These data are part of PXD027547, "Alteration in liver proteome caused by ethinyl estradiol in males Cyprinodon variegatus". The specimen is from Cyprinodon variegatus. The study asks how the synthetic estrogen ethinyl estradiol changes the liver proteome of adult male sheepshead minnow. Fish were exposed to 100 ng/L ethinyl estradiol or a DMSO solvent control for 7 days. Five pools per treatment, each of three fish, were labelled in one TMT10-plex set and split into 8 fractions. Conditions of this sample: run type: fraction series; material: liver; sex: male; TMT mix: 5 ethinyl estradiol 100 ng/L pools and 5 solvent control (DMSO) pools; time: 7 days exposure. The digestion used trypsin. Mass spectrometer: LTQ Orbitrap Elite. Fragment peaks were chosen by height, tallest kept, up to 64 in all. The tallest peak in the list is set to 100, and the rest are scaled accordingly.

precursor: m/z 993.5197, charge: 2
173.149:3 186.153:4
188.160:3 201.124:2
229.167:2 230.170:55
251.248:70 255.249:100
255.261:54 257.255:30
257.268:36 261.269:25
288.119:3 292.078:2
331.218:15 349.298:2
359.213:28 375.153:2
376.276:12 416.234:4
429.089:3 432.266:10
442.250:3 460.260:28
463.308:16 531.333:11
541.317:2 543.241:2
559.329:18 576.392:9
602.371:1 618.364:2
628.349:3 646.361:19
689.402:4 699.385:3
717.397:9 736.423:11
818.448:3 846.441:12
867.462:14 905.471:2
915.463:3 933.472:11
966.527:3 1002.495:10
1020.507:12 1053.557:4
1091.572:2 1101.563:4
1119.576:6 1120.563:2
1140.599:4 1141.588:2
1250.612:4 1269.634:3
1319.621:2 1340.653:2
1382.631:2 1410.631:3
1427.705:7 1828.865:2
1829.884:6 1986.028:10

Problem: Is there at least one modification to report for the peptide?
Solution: Yes. What should be reported: a TMT 6/10/11-plex tag on the N-terminus, carbamidomethylation on C11 and a TMT 6/10/11-plex tag on K14.

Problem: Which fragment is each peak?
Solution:
m/z 376.276: y1
m/z 463.308: y2
m/z 576.392: y3
m/z 736.423: y4
m/z 867.462: y5
m/z 966.527: y6
m/z 1053.557: y7
m/z 1140.599: y8
m/z 1269.634: y9
m/z 1427.705: y11
m/z 359.213: b1
m/z 460.260: b2
m/z 559.329: b3
m/z 646.361: b4
m/z 717.397: b5
m/z 846.441: b6
m/z 933.472: b7
m/z 1020.507: b8
m/z 1119.576: b9
m/z 1250.612: b10
m/z 1410.631: b11
m/z 442.250: b2-H2O
m/z 541.317: b3-H2O
m/z 628.349: b4-H2O
m/z 699.385: b5-H2O
m/z 915.463: b7-H2O
m/z 1002.495: b8-H2O
m/z 1101.563: b9-H2O
m/z 331.218: a1
m/z 432.266: a2
m/z 531.333: a3
m/z 618.364: a4
m/z 689.402: a5
m/z 818.448: a6
m/z 905.471: a7
m/z 1091.572: a9
m/z 1986.028: prec
m/z 201.124: int TV
m/z 288.119: int SAE
m/z 292.078: int MC(+57.02)
m/z 375.153: int SAES
m/z 230.170: whole tag

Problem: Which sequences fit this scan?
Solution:
* (+229.16)-ETVSAESSVMC(+57.02)LSK(+229.16) (confidence 0.99)

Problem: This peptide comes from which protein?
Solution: Eukaryotic translation elongation factor 2 (A0A3Q2CGI9), residues 586 to 599; it is shared, with other genes numbering 1.

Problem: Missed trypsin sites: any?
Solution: No.